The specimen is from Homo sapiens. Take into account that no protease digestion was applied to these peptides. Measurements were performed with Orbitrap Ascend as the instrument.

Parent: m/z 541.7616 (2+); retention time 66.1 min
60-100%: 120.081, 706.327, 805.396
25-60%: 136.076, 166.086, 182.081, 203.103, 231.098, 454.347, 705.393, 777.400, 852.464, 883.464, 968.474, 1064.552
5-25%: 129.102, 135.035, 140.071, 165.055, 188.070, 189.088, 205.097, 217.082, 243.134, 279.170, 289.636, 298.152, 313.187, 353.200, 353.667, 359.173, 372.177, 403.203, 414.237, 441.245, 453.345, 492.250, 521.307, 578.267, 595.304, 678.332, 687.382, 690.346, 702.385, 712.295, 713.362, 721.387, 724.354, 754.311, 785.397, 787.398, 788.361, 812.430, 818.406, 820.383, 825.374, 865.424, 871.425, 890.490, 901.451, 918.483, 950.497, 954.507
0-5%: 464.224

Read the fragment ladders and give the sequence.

The uncharged mass of the precursor at m/z 541.7616 (2+) is 1081.509 Da.

y series, C-terminal residue first, counted from water plus a proton (19.018):
y1 182.081: +163.063 = Y
y(n) 595.304: +413.223 = unidentified residues
y(n) 724.354: +129.050 = E
y(n) 871.425: +147.071 = F
y(n) 968.474: +97.049 = P
The last y ion falls 114.04 short of MH+, which corresponds to N

b series, N-terminal end first, starting from the mass of a proton (1.007):
b(n) 359.173: +358.166 = unidentified residues
b(n) 788.361: +429.188 = unidentified residues
b(n) 901.451: +113.090 = L/I
Difference between MH+ less water and the last b ion: 163.05 = Y

The complement of y 595.304 lies 300.14 from b 788.361: perhaps H + Y, or N + W (order unknown)

The steps fix NPFE<300.14>LY, where a mass stands for residues that they leave open. Any L could be I.

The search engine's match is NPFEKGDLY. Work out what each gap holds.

300.14 = KGD (calculated 300.143)
The peptide's calculated mass is 1081.508 Da.

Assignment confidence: confident, 99%
Assignments: 120.081 = F immonium, 136.076 = Y immonium, 182.081 = y1, 359.173 = b3, 414.237 = int. KGDL, 595.304 = y5, 724.354 = y6, 788.361 = b7, 871.425 = y7, 901.451 = b8, 968.474 = y8
Likely interfering peptide: RYSGNQVLF/2 at m/z 542.28, with 166.086 = y1, 279.170 = y2, 464.224 = b4, 578.267 = b5, 706.327 = b6, 805.396 = b7, 918.483 = b8